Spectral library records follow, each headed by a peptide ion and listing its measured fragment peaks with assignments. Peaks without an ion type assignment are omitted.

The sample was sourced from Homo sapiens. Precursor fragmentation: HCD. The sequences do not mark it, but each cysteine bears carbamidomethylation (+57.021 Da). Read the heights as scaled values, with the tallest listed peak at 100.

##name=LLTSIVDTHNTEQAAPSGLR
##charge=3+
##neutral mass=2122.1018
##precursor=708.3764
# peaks
1497.716;4 <y14 isotope>
1496.713;3 <y14>
1381.685;2 <y13>
1280.633;8 <y12>
1143.580;21 <y11>
1029.536;17 <y10>
948.978;13 <y18++>
939.975;4 <y18-H2O++>
928.487;12 <y9>
898.452;4 <y17++>
854.937;3 <y16++>
799.446;21 <y8>
798.394;6 <y15++>
789.894;4 <b15-NH3++ isotope>
789.389;2 <b15-NH3++>
781.427;2 <y8-H2O>
749.359;3 <y14++ isotope>
748.860;3 <y14++>
691.347;11 <y13++>
682.836;6 <y13-NH3++>
682.344;3 <y13-H2O++>
671.386;37 <y7>
640.821;7 <y12++>
632.306;4 <y12-NH3++>
631.813;2 <y12-H2O++>
600.349;34 <y6>
529.311;100 <y5>
512.284;9 <y5-NH3>
511.304;3 <y5-H2O>
510.331;4 <b5-H2O>
468.188;2 <int DTHN>
453.212;2 <int VDTH>
432.259;7 <y4>
415.253;3 <b4>
397.247;9 <b4-H2O>
391.220;5 <y8-H2O++>
355.197;2 <int PSGL>
353.156;4 <int THN>
345.226;4 <y3>
328.228;5 <b3>
310.213;3 <b3-H2O>
302.171;4 <int LTS>
284.161;18 <int LTS-H2O>
265.159;8 <y5++>
252.111;4 <int HN>
242.114;2 <int PSG>
240.136;2 <int AAP>
239.115;10 <int TH>
227.176;30 <b2>
215.140;5 <int LT>
201.124;4 <int SI>
199.181;63 <a2>
189.088;3 <int TS>
175.120;10 <y1>
173.129;5 <int SI-CO>
171.077;5 <int TS-H2O>
110.072;6 <imm H>
Posterior probability: 99%

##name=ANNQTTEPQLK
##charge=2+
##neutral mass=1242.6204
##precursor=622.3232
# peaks
1058.557;20 <y9>
944.513;15 <y8>
927.492;7 <y8-NH3>
926.497;6 <y8-H2O>
816.451;86 <y7>
798.437;5 <y7-H2O>
715.404;48 <y6>
614.356;7 <y5>
596.343;8 <y5-H2O>
485.312;100 <y4>
411.163;6 <b4-NH3>
344.159;4 <int NQT>
339.206;14 <int PQL>
300.132;20 <b3>
283.106;18 <b3-NH3>
260.199;7 <y2>
243.111;14 <int NQ>
226.120;14 <int PQ>
186.088;19 <b2>
169.062;3 <b2-NH3>
147.114;8 <y1>
130.087;4 <y1-NH3>
129.104;4 <y1-H2O>
Posterior probability: 99%

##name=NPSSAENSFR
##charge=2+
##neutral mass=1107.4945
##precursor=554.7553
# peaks
897.410;65 <y8>
879.397;6 <y8-H2O>
810.376;100 <y7>
793.357;10 <y7-NH3>
792.374;4 <y7-H2O>
723.344;68 <y6>
706.323;4 <y6-NH3>
652.306;67 <y5>
635.287;15 <y5-NH3>
634.296;21 <y5-H2O>
523.265;70 <y4>
506.243;21 <y4-NH3>
497.732;17 <y9++>
409.222;25 <y3>
369.142;6 <b4-NH3>
368.155;3 <b4-H2O>
331.126;12 <int ENS>
322.188;15 <y2>
313.116;4 <int ENS-H2O>
305.162;4 <y2-NH3>
299.135;3 <b3>
282.109;27 <b3-NH3>
281.124;5 <b3-H2O>
244.093;4 <int EN>
216.099;4 <int EN-CO>
212.104;31 <b2>
195.077;53 <b2-NH3>
185.092;11 <int PS>
184.109;12 <a2>
175.119;21 <y1>
175.072;4 <int SS>
167.082;5 <int PS-H2O>
158.093;6 <y1-NH3>
157.098;11 <int PS-CO>
147.077;4 <int SS-CO>
120.081;10 <imm F>
Posterior probability: 99%

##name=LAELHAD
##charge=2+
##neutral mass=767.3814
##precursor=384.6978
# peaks
655.304;98 <y6>
584.268;49 <y5>
566.257;25 <y5-H2O>
455.225;23 <y4>
451.230;62 <int AELH>
380.192;39 <int ELH>
362.183;27 <int ELH-H2O>
342.140;100 <y3>
324.131;4 <y3-H2O>
322.188;6 <int LHA>
282.660;4 <b5++>
251.150;26 <int LH>
223.154;5 <int LH-CO>
209.103;35 <int HA>
205.082;4 <y2>
201.087;4 <int AE>
185.129;29 <b2>
181.108;4 <int HA-CO>
173.092;3 <int AE-CO>
157.134;68 <a2>
134.045;2 <y1>
110.072;49 <imm H>
Posterior probability: 99%

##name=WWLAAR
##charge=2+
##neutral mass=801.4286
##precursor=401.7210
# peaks
616.355;28 <y5>
430.277;67 <y4>
413.249;4 <y4-NH3>
317.193;100 <y3>
300.167;15 <y3-NH3>
246.155;24 <y2>
229.129;15 <y2-NH3>
175.119;61 <y1>
159.092;26 <imm W>
158.093;22 <y1-NH3>
112.087;3 <imm R-NH3>
Posterior probability: 99%